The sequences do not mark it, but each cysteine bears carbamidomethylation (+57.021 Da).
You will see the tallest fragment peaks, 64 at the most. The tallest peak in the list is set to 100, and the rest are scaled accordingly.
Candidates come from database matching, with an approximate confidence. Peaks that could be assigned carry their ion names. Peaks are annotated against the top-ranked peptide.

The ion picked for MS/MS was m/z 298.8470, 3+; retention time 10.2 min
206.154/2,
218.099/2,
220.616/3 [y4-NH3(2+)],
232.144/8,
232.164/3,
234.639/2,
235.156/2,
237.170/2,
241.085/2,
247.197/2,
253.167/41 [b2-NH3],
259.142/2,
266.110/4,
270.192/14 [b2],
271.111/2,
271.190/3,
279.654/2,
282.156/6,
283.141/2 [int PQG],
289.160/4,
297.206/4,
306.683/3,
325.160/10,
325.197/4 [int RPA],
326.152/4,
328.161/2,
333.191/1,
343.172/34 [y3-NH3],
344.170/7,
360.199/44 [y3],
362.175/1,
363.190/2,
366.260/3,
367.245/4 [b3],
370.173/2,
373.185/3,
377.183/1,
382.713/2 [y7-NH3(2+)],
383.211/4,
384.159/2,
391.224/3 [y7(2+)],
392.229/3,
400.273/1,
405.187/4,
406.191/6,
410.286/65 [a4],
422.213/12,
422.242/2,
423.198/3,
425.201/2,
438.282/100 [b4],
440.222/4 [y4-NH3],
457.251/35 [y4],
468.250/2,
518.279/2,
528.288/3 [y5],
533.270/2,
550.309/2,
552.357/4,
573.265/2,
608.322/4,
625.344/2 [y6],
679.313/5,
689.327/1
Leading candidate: LRPAPQGR
Estimated probability: 0.99
Elemental formula: C38H67N15O10
Share of listed intensity explained: 70%
Bond coverage: 5 of 7
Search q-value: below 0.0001
Measured neutral mass: 893.519 Da
Order not shown by the fragments: Q6-R8

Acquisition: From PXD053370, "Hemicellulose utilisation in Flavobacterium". organism=Flavobacterium sp. F52. Sample conditions: material: whole cells; medium: minimal A medium with glucose. The digesting enzyme was trypsin. Instrument for these spectra: Orbitrap Fusion.